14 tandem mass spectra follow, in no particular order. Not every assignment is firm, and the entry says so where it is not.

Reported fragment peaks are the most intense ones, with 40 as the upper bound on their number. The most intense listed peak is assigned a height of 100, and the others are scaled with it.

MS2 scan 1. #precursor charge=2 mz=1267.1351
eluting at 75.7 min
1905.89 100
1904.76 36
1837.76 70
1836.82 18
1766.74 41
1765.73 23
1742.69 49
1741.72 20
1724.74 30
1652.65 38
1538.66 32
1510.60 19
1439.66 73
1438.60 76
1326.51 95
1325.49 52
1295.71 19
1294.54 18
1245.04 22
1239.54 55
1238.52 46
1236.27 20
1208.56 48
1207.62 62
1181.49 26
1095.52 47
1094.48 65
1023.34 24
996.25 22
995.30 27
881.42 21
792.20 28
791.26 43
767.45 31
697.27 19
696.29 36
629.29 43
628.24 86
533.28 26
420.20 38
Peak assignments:
b15	1905.89
y6	628.24
y14	1438.60
y14 M+1	1439.66
y18	1837.76
y13	1325.49
b14	1742.69
y12	1238.52
y7	791.26
y6 M+1	629.29
y17	1766.74
b1	420.20
y16	1652.65
b3	696.29
b4	767.45
b14-H2O	1724.74
y7 M+1	792.20
b2	533.28
y11	1181.49
y9	1023.34
b5	881.42
b9	1295.71
b12	1510.60
b3 M+1	697.27
Top hit: [TMTpro]-DLYANN[Deamidated]VLSGGTTMYPGIADR [30%] or [TMTpro]-DLYANNVLSGGTTMYPGIADR via the M+1 peak [10%] or something unlisted [60%]
A deamidated peptide is hard to tell from a heavier isotope of the unmodified one.

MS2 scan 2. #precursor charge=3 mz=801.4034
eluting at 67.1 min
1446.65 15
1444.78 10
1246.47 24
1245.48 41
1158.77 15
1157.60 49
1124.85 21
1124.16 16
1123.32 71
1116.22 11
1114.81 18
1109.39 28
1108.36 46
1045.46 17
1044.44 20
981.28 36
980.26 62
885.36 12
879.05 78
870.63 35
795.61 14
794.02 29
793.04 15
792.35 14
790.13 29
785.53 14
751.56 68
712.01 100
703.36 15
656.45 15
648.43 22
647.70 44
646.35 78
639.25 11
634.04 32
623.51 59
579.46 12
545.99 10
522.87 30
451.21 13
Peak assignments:
b10(2+)	712.01
y15(2+)	879.05
b3	646.35
y8	980.26
y10(2+)	623.51
b8	1157.60
y9	1108.36
b9(2+)	647.70
y10	1245.48
y8 M+1	981.28
y6	634.04
b7(2+)	522.87
y13(2+)	794.02
y9 M+1	1109.39
y10 M+1	1246.47
b7	1044.44
b17(2+)	1114.81
b7 M+1	1045.46
b8 M+1	1158.77
b10-NH3(2+) or b10-H2O(2+)	703.36
precursor-H2O(3+)	795.61
b12(2+)	885.36
b8(2+)	579.46
b9-NH3(2+) or b9-H2O(2+)	639.25
Top hit: [TMTpro]-ILDLGNNIHQWC[Carbamidomethyl]GSNSNR [90%]
Calculated mass: 2401.1882 Da | Precursor error: +0.1 ppm | Termini: one end was not made by the enzyme | Stretches of unproven order: I1-D3, L4-G5, W11-C12, G13-N17

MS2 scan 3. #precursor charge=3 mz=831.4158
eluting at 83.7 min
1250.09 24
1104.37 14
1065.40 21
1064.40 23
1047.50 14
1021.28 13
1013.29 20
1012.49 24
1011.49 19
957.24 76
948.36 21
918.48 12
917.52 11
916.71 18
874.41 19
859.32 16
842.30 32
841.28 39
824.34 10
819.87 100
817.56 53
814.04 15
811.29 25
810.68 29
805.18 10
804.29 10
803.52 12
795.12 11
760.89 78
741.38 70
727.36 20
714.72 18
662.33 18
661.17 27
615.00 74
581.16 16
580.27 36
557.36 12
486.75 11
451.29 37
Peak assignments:
y13(2+)	760.89
b10(2+)	615.00
y14(2+)	817.56
y5	661.17
b15(2+)	916.71
y9	1104.37
y8	1047.50
Top hit: [TMTpro]-DLGGIVLANAC[Carbamidomethyl]GP[Oxidation]C[Carbamidomethyl]IGQWDR [35%] or something unlisted [65%]

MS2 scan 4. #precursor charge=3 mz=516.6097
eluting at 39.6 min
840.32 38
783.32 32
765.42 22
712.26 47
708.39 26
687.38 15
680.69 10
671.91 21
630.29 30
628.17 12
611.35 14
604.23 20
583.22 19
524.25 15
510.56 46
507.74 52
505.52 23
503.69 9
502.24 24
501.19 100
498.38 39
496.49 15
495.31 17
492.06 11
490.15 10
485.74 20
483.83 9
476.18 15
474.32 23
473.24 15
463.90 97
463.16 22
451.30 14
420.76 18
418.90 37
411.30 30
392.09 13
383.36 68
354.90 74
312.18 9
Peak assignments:
y6(2+)	354.90
y7(2+)	383.36
b3	712.26
precursor-H2O(3+)	510.56
b5	840.32
y8(2+)	418.90
b4	783.32
y3	411.30
y6	708.39
y7	765.42
b2	583.22
b5(2+)	420.76
b10(2+)	687.38
y4	524.25
y5	611.35
y2	312.18
b7-H2O(2+)	503.69
Top hit: [TMTpro]-YDEAGPSIVHR [99%]
Calculated mass: 1546.8064 Da | Precursor error: +0.5 ppm | Termini: one end was not made by the enzyme | Stretches of unproven order: Y1-D2

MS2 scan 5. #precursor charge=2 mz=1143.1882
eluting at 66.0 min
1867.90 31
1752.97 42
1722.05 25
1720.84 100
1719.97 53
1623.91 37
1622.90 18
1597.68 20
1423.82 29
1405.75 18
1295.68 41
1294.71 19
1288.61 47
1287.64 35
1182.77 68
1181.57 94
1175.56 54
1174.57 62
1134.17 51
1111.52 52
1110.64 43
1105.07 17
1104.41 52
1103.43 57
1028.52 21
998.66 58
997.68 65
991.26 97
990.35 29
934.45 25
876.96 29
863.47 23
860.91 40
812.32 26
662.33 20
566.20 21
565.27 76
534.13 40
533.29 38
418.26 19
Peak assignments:
y6	1181.57
y3	565.27
y6 M+1	1182.77
y4	997.68
b8	1174.57
b7	1103.43
b8 M+1	1175.56
b10	1719.97
y5	1110.64
b2	533.29
b9	1287.64
b6	990.35
y11(2+)	876.96
y10(2+)	812.32
y12(2+)	934.45
y3 M+1	566.20
b3	662.33
b1	418.26
y7	1294.71
y10	1622.90
y8-NH3	1405.75
Top hit: [TMTpro]-LDEAEQLALK[TMTpro]GGK[TMTpro] via the M+1 peak [35%] or [TMTpro]-LDEAEQIALK[TMTpro]GGK[TMTpro] via the M+1 peak [35%] or [TMTpro]-LDEAEQ[Deamidated]LALK[TMTpro]GGK[TMTpro] [25%]

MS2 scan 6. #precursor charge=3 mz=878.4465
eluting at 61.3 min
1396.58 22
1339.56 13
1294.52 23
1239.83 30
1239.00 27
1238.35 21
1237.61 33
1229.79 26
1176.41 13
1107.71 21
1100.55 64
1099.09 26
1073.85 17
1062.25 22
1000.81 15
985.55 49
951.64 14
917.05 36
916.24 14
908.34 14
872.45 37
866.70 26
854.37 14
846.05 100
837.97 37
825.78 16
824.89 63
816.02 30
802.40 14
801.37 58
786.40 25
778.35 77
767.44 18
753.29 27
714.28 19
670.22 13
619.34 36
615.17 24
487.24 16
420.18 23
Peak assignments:
y10	1100.55
b12(2+)	824.89
y7	801.37
y9	985.55
y8	872.45
y11(2+) or b3	619.34
b14(2+)	917.05
y11	1237.61
b12-H2O(2+)	816.02
y14(2+)	786.40
y5	615.17
b1	420.18
y12	1294.52
b10	1396.58
y20(2+)	1107.71
y6	714.28
b11(2+)	767.44
b17(2+)	1073.85
y4	487.24
b14-NH3(2+) or b14-H2O(2+)	908.34
y17(2+) or b15-H2O(2+)	951.64
y7 M+1	802.40
y8-H2O	854.37
b9(2+)	670.22
b9	1339.56
b8	1176.41
Top hit: [TMTpro]-N[Deamidated]QALNTDNYGHDLASVQALQR [90%]
Calculated mass: 2632.3166 Da | Precursor error: +0.4 ppm | Stretches of unproven order: Q2-D7, A18-R21

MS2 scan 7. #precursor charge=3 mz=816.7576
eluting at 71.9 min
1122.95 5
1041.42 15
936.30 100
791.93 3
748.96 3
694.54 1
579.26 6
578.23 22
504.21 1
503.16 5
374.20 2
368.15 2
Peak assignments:
b16(2+)	936.30
y5	578.23
b18(2+)	1041.42
y5 M+1	579.26
b19(2+)	1122.95
y3	368.15
Top hit: [TMTpro]-TTGIVLDSGDGVTHNVPIYEG [60%] or something unlisted [40%]

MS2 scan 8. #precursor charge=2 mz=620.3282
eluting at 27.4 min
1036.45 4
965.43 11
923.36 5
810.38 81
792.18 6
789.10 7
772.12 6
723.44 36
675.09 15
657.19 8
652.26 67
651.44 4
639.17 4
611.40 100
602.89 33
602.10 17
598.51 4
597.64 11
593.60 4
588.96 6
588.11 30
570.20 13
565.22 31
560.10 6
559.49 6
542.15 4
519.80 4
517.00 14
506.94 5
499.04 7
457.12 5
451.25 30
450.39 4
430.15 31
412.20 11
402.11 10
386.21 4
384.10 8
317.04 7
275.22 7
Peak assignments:
precursor-H2O(2+)	611.40
y5	810.38
y3	652.26
y4	723.44
y2	565.22
b5	430.15
y1	451.25
b7	588.11
b8	675.09
b6	517.00
b7-H2O	570.20
b5-H2O	412.20
a5	402.11
b8-H2O	657.19
b6-H2O	499.04
b4	317.04
b9	789.10
b9-NH3	772.12
b7 M+1	588.96
a7	560.10
y6	923.36
y7(2+)	519.80
Top hit: GGSDISASNK[TMTpro] [99%]
Calculated mass: 1238.6427 Da | Precursor error: -0.7 ppm | Stretches of unproven order: G1-S3

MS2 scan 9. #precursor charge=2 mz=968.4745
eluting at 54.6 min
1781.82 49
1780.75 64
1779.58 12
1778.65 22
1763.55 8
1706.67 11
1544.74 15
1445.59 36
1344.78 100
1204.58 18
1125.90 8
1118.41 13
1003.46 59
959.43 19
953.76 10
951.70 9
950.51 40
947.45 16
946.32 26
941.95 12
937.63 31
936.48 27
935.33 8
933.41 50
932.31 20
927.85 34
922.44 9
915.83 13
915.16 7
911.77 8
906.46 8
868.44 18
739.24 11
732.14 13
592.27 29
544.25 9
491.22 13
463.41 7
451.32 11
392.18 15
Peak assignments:
y11	1344.78
y8	1003.46
b6	933.41
y12	1445.59
b3	592.27
precursor-H2O(2+)	959.43
b9	1204.58
b1	392.18
y13	1544.74
b2	491.22
y9	1118.41
y5	732.14
a2	463.41
Top hit: [TMTpro]-SVTPEDTAVYYC[Carbamidomethyl]AR [99%]
Calculated mass: 1934.9369 Da | Precursor error: -1.3 ppm | Termini: one end was not made by the enzyme | Stretches of unproven order: P4-E5, T7-V9, Y10-R14

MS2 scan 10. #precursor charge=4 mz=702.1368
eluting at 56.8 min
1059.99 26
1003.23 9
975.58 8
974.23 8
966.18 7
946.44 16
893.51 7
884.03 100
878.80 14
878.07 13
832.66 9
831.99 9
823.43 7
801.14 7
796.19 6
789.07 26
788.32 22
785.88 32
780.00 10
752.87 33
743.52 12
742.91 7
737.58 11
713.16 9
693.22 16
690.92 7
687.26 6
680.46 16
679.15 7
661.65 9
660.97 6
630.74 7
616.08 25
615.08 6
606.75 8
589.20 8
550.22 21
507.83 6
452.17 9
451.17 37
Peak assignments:
y1	451.17
b14(3+)	752.87
b15(3+)	785.88
b13(2+)	1059.99
b8(2+)	788.32
y2	550.22
b11(2+)	946.44
b6(2+)	680.46
b9(2+)	831.99
y1 M+1	452.17
y3	687.26
Top hit: [TMTpro]-DK[TMTpro]C[Carbamidomethyl]TFVTDSPMLNHVK[TMTpro] via the M+1 peak [98%]
Calculated mass: 2803.5182 Da | Stretches of unproven order: D1-V6, T7-D8, P10-M11, L12-N13

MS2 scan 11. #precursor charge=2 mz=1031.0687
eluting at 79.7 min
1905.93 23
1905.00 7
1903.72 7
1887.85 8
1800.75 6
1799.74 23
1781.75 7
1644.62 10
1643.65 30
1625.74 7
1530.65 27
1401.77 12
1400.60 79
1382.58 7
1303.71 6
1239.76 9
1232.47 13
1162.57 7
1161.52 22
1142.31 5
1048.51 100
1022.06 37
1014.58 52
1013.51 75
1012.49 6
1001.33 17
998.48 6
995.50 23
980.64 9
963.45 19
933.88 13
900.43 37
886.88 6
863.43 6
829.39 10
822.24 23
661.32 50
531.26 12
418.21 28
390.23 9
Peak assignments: -
Top hit: not identified

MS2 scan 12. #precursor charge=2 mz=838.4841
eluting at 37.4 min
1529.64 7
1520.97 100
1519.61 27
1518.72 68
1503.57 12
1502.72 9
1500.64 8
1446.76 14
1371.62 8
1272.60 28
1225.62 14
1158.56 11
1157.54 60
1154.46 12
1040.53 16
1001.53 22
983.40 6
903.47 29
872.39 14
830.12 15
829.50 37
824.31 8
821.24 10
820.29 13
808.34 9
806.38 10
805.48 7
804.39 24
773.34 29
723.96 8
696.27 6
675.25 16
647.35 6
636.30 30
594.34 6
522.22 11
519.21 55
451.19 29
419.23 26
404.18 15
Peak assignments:
y8	1157.54
b2	519.21
precursor-H2O(2+)	829.50
y3	636.30
y1	451.19
y4	773.34
b6	903.47
y9	1272.60
b5	804.39
y6	1001.53
b7	1040.53
b4	675.25
b1	404.18
y5	872.39
b9	1225.62
b8	1154.46
y8 M+1	1158.56
y2	522.22
b5 M+1	805.48
a4	647.35
y6-H2O	983.40
Top hit: [TMTpro]-VDGVEVHNAK[TMTpro] [99%]
Calculated mass: 1674.9550 Da | Precursor error: -0.8 ppm | Termini: one end was not made by the enzyme | Stretches of unproven order: G3-V4

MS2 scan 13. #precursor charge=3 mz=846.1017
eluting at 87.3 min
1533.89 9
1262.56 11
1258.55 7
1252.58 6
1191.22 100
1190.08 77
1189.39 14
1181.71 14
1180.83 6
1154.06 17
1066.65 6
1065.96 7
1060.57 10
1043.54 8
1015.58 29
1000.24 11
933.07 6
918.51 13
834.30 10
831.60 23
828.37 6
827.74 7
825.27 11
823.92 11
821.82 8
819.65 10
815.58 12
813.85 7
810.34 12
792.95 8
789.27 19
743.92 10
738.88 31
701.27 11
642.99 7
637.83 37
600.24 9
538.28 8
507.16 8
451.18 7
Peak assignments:
y10(2+)	738.88
y15(2+)	1015.58
y13(2+) or b14(2+)	918.51
y3 or b4	701.27
b15(2+)	1000.24
b7	1060.57
y2	538.28
b16(2+)	1043.54
b2	507.16
y1	451.18
y16(2+)	1065.96
b9(2+)	642.99
y8	1252.58
Top hit: [TMTpro]-TTPPMLDSDGSFFLYSK[TMTpro] with a sodium ion in place of a proton (+21.982 Da) (unlocalised) [40%] or something unlisted [60%]

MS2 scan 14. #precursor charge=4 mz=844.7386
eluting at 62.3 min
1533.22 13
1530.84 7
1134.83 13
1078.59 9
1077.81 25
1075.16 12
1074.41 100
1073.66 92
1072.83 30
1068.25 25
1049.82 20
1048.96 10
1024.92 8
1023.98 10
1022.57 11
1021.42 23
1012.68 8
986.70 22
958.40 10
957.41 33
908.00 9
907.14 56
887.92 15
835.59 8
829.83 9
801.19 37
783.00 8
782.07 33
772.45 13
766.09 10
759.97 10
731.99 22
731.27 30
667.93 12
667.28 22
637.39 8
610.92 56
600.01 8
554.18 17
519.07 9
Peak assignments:
y10(2+)	907.14
b6(2+)	610.92
y8(2+)	801.19
y11(2+)	957.41
b9(2+)	782.07
b8(2+)	731.27
y12(2+)	1021.42
y18(3+)	986.70
b11(2+)	887.92
y14(2+)	1134.83
b7(2+)	667.93
b4(2+)	519.07
y5(2+)	600.01
y3	637.39
y12-H2O(2+)	1012.68
Top hit: [TMTpro]-LK[TMTpro]GEALLQTPDC[Carbamidomethyl]EIK[TMTpro]EEGK[TMTpro] via the M+1 peak [99%]
Calculated mass: 3373.9273 Da | Stretches of unproven order: K2-E4, P10-D11, C12-I14, K15-E16, E17-K19

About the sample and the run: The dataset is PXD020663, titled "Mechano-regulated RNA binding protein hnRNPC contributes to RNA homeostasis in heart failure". The sample was taken from Homo sapiens. The study asks how extracellular matrix remodelling in heart failure changes the RNA-binding protein hnRNPC, its localisation to the sarcomeric Z-disk, and alternative splicing. The proteomics part uses hnRNPC immunoprecipitation and TMT-labelled quantitative proteomics. The protease here was trypsin. The instrument was Orbitrap Fusion Lumos, and the fragmentation method was CID. MS2 resolution: low (0.5 m/z tolerance).